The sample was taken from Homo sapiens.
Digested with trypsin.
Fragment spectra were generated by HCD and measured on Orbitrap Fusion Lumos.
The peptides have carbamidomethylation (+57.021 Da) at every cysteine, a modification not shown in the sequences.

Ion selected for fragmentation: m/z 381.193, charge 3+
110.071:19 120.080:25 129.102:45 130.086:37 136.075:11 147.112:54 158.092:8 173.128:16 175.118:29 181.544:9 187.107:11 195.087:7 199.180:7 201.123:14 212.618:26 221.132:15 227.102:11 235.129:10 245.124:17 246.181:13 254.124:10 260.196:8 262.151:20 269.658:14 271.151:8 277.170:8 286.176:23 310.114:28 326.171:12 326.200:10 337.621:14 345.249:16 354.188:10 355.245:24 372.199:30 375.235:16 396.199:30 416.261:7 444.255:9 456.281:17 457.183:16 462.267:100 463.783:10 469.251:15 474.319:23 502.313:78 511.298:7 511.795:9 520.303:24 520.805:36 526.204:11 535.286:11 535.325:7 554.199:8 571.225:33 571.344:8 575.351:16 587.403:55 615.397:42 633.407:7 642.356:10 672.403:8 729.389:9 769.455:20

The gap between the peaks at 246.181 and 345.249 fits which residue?
The match is valine (V): gap 99.068, residue mass 99.068.

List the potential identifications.
DGHFNPEVVK
Confidence: 99%

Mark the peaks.
147.11 = y1 | 129.10 = y1-H2O | 130.09 = y1-NH3 | 571.23 = b5 | 310.11 = b3 | 120.08 = imm(F) | 286.18 = y5(2+) | 110.07 = imm(H) | 456.28 = y4-H2O | 457.18 = b4 | 345.25 = y3 | 173.13 = y3(2+) | 246.18 = y2 | 326.17 = int. PEV | 554.20 = b5-NH3 | 277.17 = y5-H2O(2+) | 571.34 = y5
Probably co-isolated: TNRPPLSLSR (3+, m/z 380.89): 175.12 = y1 | 262.15 = y2 | 372.20 = b3 | 375.24 = y3 | 462.27 = y4 | 469.25 = b4 | 575.35 = y5 | 672.40 = y6 | 769.46 = y7